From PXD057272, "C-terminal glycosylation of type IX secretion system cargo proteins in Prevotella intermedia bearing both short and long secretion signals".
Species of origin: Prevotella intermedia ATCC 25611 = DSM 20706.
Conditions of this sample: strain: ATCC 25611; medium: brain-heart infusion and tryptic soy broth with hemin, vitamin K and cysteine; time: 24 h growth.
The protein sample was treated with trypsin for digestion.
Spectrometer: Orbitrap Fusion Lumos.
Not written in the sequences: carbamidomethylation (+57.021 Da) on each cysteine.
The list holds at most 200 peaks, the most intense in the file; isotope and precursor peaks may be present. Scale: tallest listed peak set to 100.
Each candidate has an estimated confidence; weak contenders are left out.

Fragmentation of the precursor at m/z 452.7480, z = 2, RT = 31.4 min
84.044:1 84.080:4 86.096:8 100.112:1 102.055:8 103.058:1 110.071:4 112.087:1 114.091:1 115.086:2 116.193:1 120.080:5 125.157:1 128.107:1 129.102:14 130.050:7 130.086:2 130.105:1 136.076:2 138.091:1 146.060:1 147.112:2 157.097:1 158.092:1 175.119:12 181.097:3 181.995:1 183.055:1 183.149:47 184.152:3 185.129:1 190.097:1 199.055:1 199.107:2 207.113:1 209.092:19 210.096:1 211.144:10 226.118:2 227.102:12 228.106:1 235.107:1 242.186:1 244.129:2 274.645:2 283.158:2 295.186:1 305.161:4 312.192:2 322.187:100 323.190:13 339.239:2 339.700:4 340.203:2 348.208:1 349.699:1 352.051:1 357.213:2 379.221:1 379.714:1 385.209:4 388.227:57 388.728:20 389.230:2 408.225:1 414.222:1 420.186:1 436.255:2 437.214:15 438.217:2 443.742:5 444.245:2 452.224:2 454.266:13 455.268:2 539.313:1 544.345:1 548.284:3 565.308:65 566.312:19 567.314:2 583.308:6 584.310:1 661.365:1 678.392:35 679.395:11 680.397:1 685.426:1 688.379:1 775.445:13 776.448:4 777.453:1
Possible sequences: {"(ac)-SPIKDFR": "strong, 90%"}
PTMs: acetylation on the N-terminus; Chemical formula: C41H65N11O12; Monoisotopic mass: 903.4814 Da; Precursor mass error: +0.0 ppm; Bond coverage: 6 of 6; Precursor neutral mass: 903.481 Da; Residues the ladder does not order: none
Fragment matches:
- 175.119: y1 +R
- 322.187: y2 +F
- 437.214: y3 +D
- 565.308: y4 +K
- 283.158: y4^2
- 678.392: y5 +I
- 339.700: y5^2
- 775.445: y6 +P
- 388.227: y6^2
- 130.050: b1 +(ac)-S
- 227.102: b2 +P
- 583.308: b5 +IKD
- 158.092: y1-NH3
- 305.161: y2-NH3
- 420.186: y3-NH3
- 548.284: y4-NH3
- 274.645: y4-NH3^2
- 661.365: y5-NH3
- 379.221: y6-H2O^2
- 379.714: y6-NH3^2
- 209.092: b2-H2O
- 102.055: a1
- 199.107: a2
- 312.192: a3
- 443.742: precursor-H2O^2
- 183.149: internal PI-CO
- 211.144: internal PI
- 242.186: internal IK
- 244.129: internal KD
- 339.239: internal PIK
- 357.213: internal IKD
- 454.266: internal PIKD
- 84.080: immonium K-NH3
- 86.096: immonium L/I
- 112.087: immonium R-NH3
- 120.080: immonium F
- 103.058: a1 isotope
- 184.152: internal PI-CO isotope
- 210.096: b2-H2O isotope
- 228.106: b2 isotope
- 323.190: y2 isotope
- 340.203: y5^2 isotope
- 388.728: y6^2 isotope
- 389.230: y6^2 2nd isotope
- 438.217: y3 isotope
- 444.245: precursor-H2O^2 isotope
- 455.268: internal PIKD isotope
- 566.312: y4 isotope
- 567.314: y4 2nd isotope
- 584.310: b5 isotope
- 679.395: y5 isotope
- 680.397: y5 2nd isotope
- 776.448: y6 isotope
- 777.453: y6 2nd isotope